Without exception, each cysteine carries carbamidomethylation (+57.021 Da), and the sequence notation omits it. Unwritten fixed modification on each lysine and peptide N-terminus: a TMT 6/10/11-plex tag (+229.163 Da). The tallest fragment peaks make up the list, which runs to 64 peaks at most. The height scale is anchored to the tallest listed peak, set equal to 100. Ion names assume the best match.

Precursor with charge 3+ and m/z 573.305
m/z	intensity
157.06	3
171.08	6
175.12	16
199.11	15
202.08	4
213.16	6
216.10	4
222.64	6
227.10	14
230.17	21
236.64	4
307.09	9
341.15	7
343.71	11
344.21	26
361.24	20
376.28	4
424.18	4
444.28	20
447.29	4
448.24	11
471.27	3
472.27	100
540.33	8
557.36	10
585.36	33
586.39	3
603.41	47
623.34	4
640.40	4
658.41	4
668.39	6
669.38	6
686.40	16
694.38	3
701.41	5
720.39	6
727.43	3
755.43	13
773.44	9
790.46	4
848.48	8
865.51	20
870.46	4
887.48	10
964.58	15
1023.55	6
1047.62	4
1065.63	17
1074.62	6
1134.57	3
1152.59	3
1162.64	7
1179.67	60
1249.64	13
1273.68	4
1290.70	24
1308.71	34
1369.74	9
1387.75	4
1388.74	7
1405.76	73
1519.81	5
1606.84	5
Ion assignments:
* 230.17 = intact tag
* 376.28 = y1+
* 448.24 = b2+
* 623.34 = y3+
* 720.39 = y4+
* 755.43 = b5+
* 870.46 = b6+
Top candidate: SMPPLDQPSCK (good, 90%)
Modifications: only the fixed ones
Formula: C68[13C]8H126N16[15N]2O22S2
Bond coverage: 6 of 10
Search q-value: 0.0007
From protein: Endophilin-A2 (SH3GL1, Q99961)
Protein's organism: Homo sapiens
Measured neutral mass: 1716.893 Da
Order taken from the database: S1-M2, P3-L5, S9-C10

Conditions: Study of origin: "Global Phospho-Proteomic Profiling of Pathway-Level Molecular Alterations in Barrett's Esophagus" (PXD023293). Taxon: Homo sapiens. The sample: material: esophageal biopsy; multiplexed: Barrett's esophagus, paired adjacent normal and non-Barrett's control biopsies. Peptides were produced with trypsin as the protease. The mass spectrometer used for acquisition was Q Exactive HF-X. Charge deconvolution was applied to those fragments whose charge was readable.